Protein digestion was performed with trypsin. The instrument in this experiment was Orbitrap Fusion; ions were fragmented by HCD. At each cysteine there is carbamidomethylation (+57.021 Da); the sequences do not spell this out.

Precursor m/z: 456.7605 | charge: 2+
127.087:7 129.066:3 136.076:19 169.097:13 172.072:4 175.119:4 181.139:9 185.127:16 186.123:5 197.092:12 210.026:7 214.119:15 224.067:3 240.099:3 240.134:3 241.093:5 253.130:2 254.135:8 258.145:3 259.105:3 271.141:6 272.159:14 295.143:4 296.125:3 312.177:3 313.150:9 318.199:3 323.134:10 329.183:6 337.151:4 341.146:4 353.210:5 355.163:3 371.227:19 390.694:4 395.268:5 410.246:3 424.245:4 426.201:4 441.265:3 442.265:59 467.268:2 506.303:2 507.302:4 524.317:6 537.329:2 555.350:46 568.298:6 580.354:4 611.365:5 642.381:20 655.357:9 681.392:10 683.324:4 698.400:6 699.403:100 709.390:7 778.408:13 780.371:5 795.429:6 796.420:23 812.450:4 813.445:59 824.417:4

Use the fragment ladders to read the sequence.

Precursor record: m/z 456.7605 | charge 2+ | neutral mass 911.506 Da.

We read the y series from the C-terminus, starting from water plus a proton (19.018):
y1 185.127: +166.109 = R(+10.01)
y2 272.159: +87.032 = S
y3 371.227: +99.068 = V
y4 442.265: +71.038 = A
y5 555.350: +113.085 = L/I
y6 642.381: +87.031 = S
y7 699.403: +57.022 = G
y8 813.445: +114.042 = N
The gap from the last y ion to the whole peptide (MH+) is 99.07, which corresponds to V

b ladder from the N-terminus, baseline proton = 1.007:
b2 214.119: +213.112 = perhaps G + R, or N + V (order unknown)
b3 271.141: +57.022 = G

VNGSLAVSR(+10.01), calculated mass 911.506 Da, is the peptide that was matched. These steps cannot tell L from I.

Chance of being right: 99%
Annotated peaks: 172.072 [internal-NG] | 185.127 [y1] | 186.123 [a2] | 197.092 [b2-NH3] | 214.119 [b2] | 240.134 [internal-GSL-H2O] | 241.093 [internal-NGS-H2O] | 253.130 [b3-H2O] | 258.145 [internal-GSL] | 259.105 [internal-NGS] | 271.141 [b3] | 272.159 [y2] | 329.183 [internal-GSLA] | 341.146 [b4-NH3] | 371.227 [y3] | 442.265 [y4] | 555.350 [y5] | 642.381 [y6] | 681.392 [y7-H2O] | 699.403 [y7] | 795.429 [y8-H2O] | 796.420 [y8-NH3] | 813.445 [y8]